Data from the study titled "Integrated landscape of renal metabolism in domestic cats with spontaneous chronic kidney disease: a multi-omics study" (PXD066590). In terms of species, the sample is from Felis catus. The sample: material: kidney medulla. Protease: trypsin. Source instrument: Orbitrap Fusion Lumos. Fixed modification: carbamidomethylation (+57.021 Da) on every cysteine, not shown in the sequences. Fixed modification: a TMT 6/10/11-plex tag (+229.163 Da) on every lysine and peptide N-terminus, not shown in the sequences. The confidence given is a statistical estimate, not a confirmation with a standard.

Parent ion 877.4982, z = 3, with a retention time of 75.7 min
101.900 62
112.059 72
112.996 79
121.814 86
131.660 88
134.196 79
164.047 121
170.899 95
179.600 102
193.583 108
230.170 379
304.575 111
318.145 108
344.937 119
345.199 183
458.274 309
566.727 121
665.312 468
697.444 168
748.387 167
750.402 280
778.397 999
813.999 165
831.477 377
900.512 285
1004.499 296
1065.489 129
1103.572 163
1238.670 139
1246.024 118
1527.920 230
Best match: DFQQQQVPELKPTEQK - 0.90
Mods: only the fixed ones
Calculated monoisotopic mass: 2629.4684 Da
Mass error: +1.7 ppm
Protein match: Spectrin repeat containing nuclear envelope protein 2 (SYNE2, A0ABI7ZTI8)
Protein positions: 4379-4394
Measured neutral mass: 2629.473 Da
Annotated peaks: tag ion 230.17, b1 345.20, internal PELK 697.44, b4 748.39, y10^2+ 814.00, y5 831.48, b11^2+ 900.51, b6 1004.50, b7 1103.57, y9 1527.92